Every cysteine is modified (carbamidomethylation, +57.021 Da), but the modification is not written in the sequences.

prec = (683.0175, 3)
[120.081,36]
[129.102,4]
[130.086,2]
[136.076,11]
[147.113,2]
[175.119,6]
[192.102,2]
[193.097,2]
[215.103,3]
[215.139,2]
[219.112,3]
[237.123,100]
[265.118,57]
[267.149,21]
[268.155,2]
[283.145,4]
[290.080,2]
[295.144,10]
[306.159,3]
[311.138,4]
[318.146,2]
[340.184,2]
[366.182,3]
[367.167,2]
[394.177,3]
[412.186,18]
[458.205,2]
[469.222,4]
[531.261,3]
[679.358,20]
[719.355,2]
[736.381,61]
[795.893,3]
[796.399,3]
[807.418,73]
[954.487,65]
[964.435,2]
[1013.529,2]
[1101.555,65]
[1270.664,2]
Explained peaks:
120.081 → imm. F
129.102 → y1-H2O
130.086 → y1-NH3
136.076 → imm. Y
147.113 → y1
215.103 → b2
1013.529 → y8
1270.664 → y11
Rank 1: VDFADTKGSISFINEYIK
Probability correct: 60%
Close rivals: anything else 40%
Neutral mass: 2046.031 Da
Looks chimeric with: TYFFAGPIYMR (2+), giving y1 175.119, b2 265.118, y2 306.159, b3 412.186, y3 469.222, y5 679.358, y6 736.381, y7 807.418, y8 954.487, y9 1101.555

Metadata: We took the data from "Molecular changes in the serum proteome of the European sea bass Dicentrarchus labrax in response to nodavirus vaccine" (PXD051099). The sample was sourced from Dicentrarchus labrax. Experimental condition: material: blood serum. Cleaved with trypsin. The peptides were measured on Orbitrap Exploris 480.